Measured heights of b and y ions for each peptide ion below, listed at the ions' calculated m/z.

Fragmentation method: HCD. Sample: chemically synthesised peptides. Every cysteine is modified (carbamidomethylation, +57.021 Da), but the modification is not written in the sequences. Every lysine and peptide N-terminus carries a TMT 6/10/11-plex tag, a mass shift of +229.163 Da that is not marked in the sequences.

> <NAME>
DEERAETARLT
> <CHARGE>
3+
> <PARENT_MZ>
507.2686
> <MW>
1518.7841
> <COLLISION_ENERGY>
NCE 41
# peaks
761.415 = 32 y7 / 690.378 = 16 y6 / 644.328 = 30 b9²⁺
603.282 = 35 b3 / 588.304 = 24 y10²⁺ / 566.278 = 36 b8²⁺
561.336 = 33 y5 / 530.759 = 23 b7²⁺ / 523.783 = 55 y9²⁺
480.235 = 29 b6²⁺ / 474.240 = 100 b2 / 460.288 = 19 y4
459.262 = 16 y8²⁺ / 389.251 = 7 y3 / 380.195 = 25 b4²⁺
345.197 = 46 b1 / 233.150 = 8 y2 / 120.066 = 31 y1
$$$$

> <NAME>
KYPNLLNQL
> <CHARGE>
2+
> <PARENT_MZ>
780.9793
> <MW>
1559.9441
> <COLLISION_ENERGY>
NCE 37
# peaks
1301.798 = 6 b7 / 1187.755 = 8 b6 / 1074.671 = 15 b5
974.531 = 1 y8 / 961.587 = 12 b4 / 811.467 = 2 y7
750.491 = 20 b2 / 715.432 = 18 b8²⁺ / 651.403 = 59 b7²⁺
594.381 = 60 b6²⁺ / 587.428 = 29 b1 / 537.839 = 100 b5²⁺
481.297 = 90 b4²⁺ / 374.203 = 4 y3 / 260.160 = 5 y2
132.102 = 1 y1
$$$$

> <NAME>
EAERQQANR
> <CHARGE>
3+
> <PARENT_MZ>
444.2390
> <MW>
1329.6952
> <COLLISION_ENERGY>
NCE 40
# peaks
616.316 = 32 y5 / 578.799 = 29 b8²⁺ / 559.292 = 68 b3
488.258 = 34 y4 / 486.752 = 41 y8²⁺ / 486.259 = 35 b6²⁺
430.250 = 87 b2 / 422.230 = 29 b5²⁺ / 386.712 = 23 y6²⁺
360.199 = 62 y3 / 359.213 = 72 b1 / 358.200 = 39 b4²⁺
289.162 = 31 y2 / 175.119 = 100 y1
$$$$

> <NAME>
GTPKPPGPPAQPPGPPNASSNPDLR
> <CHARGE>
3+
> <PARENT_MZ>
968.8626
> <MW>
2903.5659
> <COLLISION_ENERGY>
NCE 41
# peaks
1714.851 = 2 y17 / 1486.878 = 2 b11 / 1418.702 = 20 y14
1321.650 = 19 y13 / 1224.597 = 16 y12 / 1167.575 = 10 y11
1093.677 = 11 b7 / 1070.522 = 22 y10 / 1032.019 = 1 y21²⁺
973.470 = 7 y9 / 939.603 = 5 b5 / 859.427 = 9 y8
842.550 = 36 b4 / 788.390 = 10 y7 / 743.943 = 18 b11²⁺
709.855 = 12 y14²⁺ / 701.358 = 7 y6 / 679.913 = 17 b10²⁺
661.328 = 4 y13²⁺ / 644.395 = 2 b9²⁺ / 614.326 = 4 y5
595.869 = 9 b8²⁺ / 584.291 = 17 y11²⁺ / 547.342 = 67 b7²⁺
535.765 = 4 y10²⁺ / 500.283 = 10 y4 / 470.305 = 17 b5²⁺
421.779 = 42 b4²⁺ / 388.239 = 30 b2 / 288.203 = 100 y2
287.192 = 11 b1 / 175.119 = 20 y1
$$$$

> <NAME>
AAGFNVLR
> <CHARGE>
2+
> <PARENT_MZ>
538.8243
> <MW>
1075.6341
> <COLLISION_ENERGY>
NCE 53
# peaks
776.441 = 2 y7 / 705.404 = 2 y6 / 690.377 = 32 b5
576.334 = 40 b4 / 501.314 = 2 y4 / 429.266 = 96 b3
387.271 = 4 y3 / 372.244 = 38 b2 / 301.207 = 49 b1
288.203 = 11 y2 / 175.119 = 100 y1
$$$$

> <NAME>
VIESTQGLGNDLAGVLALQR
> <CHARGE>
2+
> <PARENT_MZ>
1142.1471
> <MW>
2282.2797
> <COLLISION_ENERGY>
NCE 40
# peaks
1955.056 = 9 y19 / 1841.972 = 10 y18 / 1712.929 = 15 y17
1625.897 = 8 y16 / 1584.843 = 4 b14 / 1527.822 = 2 b13
1524.849 = 6 y15 / 1456.785 = 5 b12 / 1396.791 = 24 y14
1343.700 = 19 b11 / 1339.769 = 8 y13 / 1228.673 = 5 b10
1226.685 = 24 y12 / 1169.664 = 4 y11 / 1114.631 = 6 b9
1057.609 = 15 b8 / 1055.621 = 10 y10 / 944.525 = 31 b7
940.594 = 81 y9 / 887.504 = 20 b6 / 827.510 = 14 y8
759.445 = 15 b5 / 756.473 = 14 y7 / 699.451 = 6 y6
658.397 = 28 b4 / 600.383 = 16 y5 / 571.365 = 48 b3
487.299 = 13 y4 / 442.323 = 47 b2 / 416.262 = 10 y3
329.239 = 100 b1 / 303.178 = 8 y2 / 175.119 = 37 y1
$$$$

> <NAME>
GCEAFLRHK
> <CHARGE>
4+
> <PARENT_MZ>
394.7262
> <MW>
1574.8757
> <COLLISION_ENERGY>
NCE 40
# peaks
647.302 = 9 b4 / 576.265 = 51 b3 / 565.338 = 8 y7²⁺
513.335 = 45 y2 / 500.816 = 26 y6²⁺ / 465.298 = 59 y5²⁺
447.222 = 100 b2 / 391.764 = 42 y4²⁺ / 377.228 = 3 y7³⁺
376.276 = 89 y1 / 335.222 = 7 y3²⁺ / 287.192 = 70 b1
257.171 = 26 y2²⁺
$$$$

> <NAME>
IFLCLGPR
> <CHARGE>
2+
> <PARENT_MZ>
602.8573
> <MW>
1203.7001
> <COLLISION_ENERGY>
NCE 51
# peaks
862.460 = 5 y7 / 763.437 = 9 b4 / 715.392 = 4 y6
603.407 = 39 b3 / 602.308 = 5 y5 / 490.323 = 100 b2
442.277 = 10 y4 / 343.254 = 75 b1 / 329.193 = 10 y3
272.172 = 11 y2 / 175.119 = 27 y1
$$$$

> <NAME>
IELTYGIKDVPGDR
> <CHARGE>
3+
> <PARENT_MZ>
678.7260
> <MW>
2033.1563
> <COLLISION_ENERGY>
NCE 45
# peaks
1449.790 = 1 y11 / 1348.742 = 1 y10 / 1185.679 = 2 y9
1019.597 = 5 b7 / 1015.573 = 1 y7 / 906.513 = 14 b6
849.492 = 6 b5 / 846.462 = 2 y13²⁺ / 781.941 = 1 y12²⁺
746.445 = 14 b9²⁺ / 725.399 = 1 y11²⁺ / 688.931 = 2 b8²⁺
686.429 = 22 b4 / 674.875 = 1 y10²⁺ / 658.315 = 7 y6
593.343 = 3 y9²⁺ / 585.381 = 27 b3 / 543.289 = 100 y5
472.297 = 65 b2 / 444.220 = 53 y4 / 347.167 = 5 y3
343.254 = 34 b1 / 290.146 = 4 y2 / 175.119 = 97 y1
$$$$

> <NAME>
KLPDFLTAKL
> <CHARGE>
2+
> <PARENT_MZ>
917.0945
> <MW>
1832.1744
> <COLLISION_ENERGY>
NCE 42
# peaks
1344.829 = 3 b8 / 1273.792 = 3 b7 / 1246.761 = 5 y9
1172.744 = 5 b6 / 1133.677 = 17 y8 / 1059.660 = 8 b5
1036.624 = 1 y7 / 921.597 = 12 y6 / 912.592 = 30 b4
851.547 = 3 b9²⁺ / 774.529 = 5 y5 / 700.512 = 31 b2
661.445 = 17 y4 / 587.428 = 100 b1 / 586.876 = 2 b6²⁺
560.397 = 18 y3 / 530.334 = 5 b5²⁺ / 489.360 = 21 y2
$$$$

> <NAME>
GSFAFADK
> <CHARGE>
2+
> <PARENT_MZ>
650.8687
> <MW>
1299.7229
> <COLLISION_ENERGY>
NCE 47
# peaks
927.514 = 1 y6 / 925.462 = 8 b7 / 810.435 = 6 b6
780.445 = 5 y5 / 739.398 = 23 b5 / 709.408 = 9 y4
592.329 = 73 b4 / 562.340 = 19 y3 / 521.292 = 86 b3
491.303 = 20 y2 / 376.276 = 100 y1 / 374.224 = 94 b2
287.192 = 50 b1
$$$$

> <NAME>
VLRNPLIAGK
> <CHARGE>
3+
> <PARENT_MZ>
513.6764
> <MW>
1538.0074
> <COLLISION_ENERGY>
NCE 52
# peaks
922.604 = 2 b6 / 827.555 = 3 y6 / 809.519 = 2 b5
730.502 = 3 y5 / 712.467 = 3 b4 / 617.418 = 15 y4
598.424 = 7 b3 / 549.353 = 2 y8²⁺ / 518.347 = 2 b7²⁺
504.334 = 45 y3 / 461.805 = 7 b6²⁺ / 442.323 = 43 b2
433.297 = 33 y2 / 405.263 = 17 b5²⁺ / 376.276 = 18 y1
356.737 = 17 b4²⁺ / 329.239 = 100 b1 / 299.716 = 57 b3²⁺
$$$$